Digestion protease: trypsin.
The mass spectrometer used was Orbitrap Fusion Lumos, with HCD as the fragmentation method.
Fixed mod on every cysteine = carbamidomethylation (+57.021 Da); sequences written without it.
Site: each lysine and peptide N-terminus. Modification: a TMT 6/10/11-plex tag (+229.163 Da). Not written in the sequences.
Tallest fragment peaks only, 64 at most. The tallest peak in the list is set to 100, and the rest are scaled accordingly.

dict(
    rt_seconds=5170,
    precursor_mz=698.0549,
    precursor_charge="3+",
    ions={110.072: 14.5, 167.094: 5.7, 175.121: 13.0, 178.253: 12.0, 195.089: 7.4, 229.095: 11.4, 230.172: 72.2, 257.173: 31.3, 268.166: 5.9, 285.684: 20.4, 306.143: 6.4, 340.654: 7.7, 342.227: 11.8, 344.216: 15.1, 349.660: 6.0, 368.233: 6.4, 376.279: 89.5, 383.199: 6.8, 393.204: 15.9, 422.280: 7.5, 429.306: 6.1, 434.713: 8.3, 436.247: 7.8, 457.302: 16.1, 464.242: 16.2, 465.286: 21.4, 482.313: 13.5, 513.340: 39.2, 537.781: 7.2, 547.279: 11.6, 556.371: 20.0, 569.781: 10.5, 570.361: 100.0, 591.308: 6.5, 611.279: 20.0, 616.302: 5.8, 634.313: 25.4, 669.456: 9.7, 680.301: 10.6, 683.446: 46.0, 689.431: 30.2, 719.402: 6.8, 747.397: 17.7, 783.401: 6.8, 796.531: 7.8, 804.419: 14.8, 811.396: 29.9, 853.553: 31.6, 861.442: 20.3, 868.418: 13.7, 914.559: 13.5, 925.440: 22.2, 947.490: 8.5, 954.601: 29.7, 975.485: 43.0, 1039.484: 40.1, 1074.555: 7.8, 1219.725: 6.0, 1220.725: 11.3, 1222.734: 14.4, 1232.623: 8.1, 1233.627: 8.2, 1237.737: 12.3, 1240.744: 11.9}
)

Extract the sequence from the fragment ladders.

For precursor m/z 698.0549 and charge 3+: neutral mass 2091.143 Da.

Series: y; read from: C-terminus; start: water plus a proton (19.018):
y1 376.279: +357.261 = K(+229.16)
y2 513.340: +137.061 = H
y3 570.361: +57.021 = G
y4 683.446: +113.085 = L/I
y5 796.531: +113.085 = L/I
y6 853.553: +57.022 = G
y7 954.601: +101.048 = T
Difference between MH+ and the last y ion: 1137.55 = residues not identified by this step

For the b series, read from the N-terminus and start from a proton (1.007):
b1 393.204: +392.197 = M(+31.99) with the terminal +229.16
b2 464.242: +71.038 = A
b3 611.279: +147.037 = M(+15.99)
b5 811.396: +200.117 = a mass that would fit L/I + S, or T + V
b6 868.418: +57.022 = G
b7 925.440: +57.022 = G
b8 1039.484: +114.044 = N

Given the precursor mass, the b ion at 1039.484 and the y ion at 954.601 break bonds that are 99.07 apart: V

Partial sequence: M[Dioxidation]AM[Oxidation](200.117 Da)GGNVTGLLGHK. L = Leu or Ile.

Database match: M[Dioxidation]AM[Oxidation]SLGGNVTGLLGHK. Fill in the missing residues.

Gap 200.117 -> SL (200.116)
Whole peptide: calculated 2091.122 Da, measured 2091.143.

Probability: 0.90
Fragment ions:
- 376.279: y1
- 513.340: y2
- 257.173: y2++
- 570.361: y3
- 285.684: y3++
- 683.446: y4
- 342.227: y4++
- 796.531: y5
- 853.553: y6
- 954.601: y7
- 393.204: b1
- 464.242: b2
- 611.279: b3
- 811.396: b5
- 868.418: b6
- 925.440: b7
- 1039.484: b8
- 547.279: b3-CH4SO
- 634.313: b4-CH4SO
- 680.301: b4-H2O
- 747.397: b5-CH4SO
- 804.419: b6-CH4SO
- 861.442: b7-CH4SO
- 975.485: b8-CH4SO
- 1074.555: b9-CH4SO
- 1232.623: b11-CH4SO
- 436.247: a2
- 783.401: a5
- 167.094: GH-CO internal
- 195.089: GH internal
- 229.095: GGN internal
- 110.072: H immonium
- 230.172: tag ion
- 1233.627: b11-CH4SO M+1